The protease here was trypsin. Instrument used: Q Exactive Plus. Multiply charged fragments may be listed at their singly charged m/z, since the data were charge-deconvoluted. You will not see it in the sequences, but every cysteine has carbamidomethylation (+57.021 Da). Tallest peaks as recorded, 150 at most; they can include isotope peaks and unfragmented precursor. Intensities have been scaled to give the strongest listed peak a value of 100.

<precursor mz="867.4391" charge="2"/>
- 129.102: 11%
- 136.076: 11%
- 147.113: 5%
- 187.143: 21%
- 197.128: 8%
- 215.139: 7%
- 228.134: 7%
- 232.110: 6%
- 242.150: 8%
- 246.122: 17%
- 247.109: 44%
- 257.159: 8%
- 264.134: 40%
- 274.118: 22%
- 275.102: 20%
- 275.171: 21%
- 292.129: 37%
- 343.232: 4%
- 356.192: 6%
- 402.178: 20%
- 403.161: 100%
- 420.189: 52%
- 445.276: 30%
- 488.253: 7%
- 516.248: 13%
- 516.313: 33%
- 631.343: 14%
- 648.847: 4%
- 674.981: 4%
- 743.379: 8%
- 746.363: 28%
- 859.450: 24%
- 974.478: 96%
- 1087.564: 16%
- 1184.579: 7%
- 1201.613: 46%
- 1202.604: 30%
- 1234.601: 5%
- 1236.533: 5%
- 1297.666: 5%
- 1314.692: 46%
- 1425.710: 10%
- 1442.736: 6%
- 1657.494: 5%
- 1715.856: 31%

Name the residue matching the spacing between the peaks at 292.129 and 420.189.
Gap 128.060: glutamine (Q), residue mass 128.059.

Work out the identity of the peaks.
147.113 (y(1)), 275.171 (y(2)), 445.276 (y(4)), 516.313 (y(5)), 631.343 (y(6)), 746.363 (y(7)), 859.450 (y(8)), 974.478 (y(9)), 1087.564 (y(10)), 1201.613 (y(11)), 1314.692 (y(12)), 1442.736 (y(13)), 292.129 (b(2)), 420.189 (b(3)), 129.102 (y(1)-18), 257.159 (y(2)-18), 1184.579 (y(11)-17), 1297.666 (y(12)-17), 648.847 (y(12)-18^2+), 1425.710 (y(13)-17), 274.118 (b(2)-18), 275.102 (b(2)-17), 402.178 (b(3)-18), 403.161 (b(3)-17), 516.248 (b(4)-17), 743.379 (b(6)-17), 264.134 (a(2)), 228.134 (int. IN), 242.150 (int. QI), 356.192 (int. QIN), 136.076 (Y immonium)

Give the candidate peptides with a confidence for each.
QYQINIDIDDAGLQK
P(correct): 0.99

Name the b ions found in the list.
b2 and b3.